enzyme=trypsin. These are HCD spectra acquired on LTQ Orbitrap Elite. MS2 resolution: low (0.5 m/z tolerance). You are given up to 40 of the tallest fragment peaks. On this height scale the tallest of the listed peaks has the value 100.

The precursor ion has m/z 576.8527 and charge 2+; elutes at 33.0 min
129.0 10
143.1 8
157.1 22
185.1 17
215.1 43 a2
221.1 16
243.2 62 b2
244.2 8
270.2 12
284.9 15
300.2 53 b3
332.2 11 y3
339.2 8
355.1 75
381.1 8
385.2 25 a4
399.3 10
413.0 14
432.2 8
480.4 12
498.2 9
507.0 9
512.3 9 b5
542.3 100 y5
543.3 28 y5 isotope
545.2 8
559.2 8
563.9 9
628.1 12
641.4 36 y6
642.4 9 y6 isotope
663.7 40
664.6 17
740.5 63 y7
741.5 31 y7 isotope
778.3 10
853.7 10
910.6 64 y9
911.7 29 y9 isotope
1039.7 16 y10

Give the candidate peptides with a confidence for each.
IEGIVVPIQGK
How sure: 99%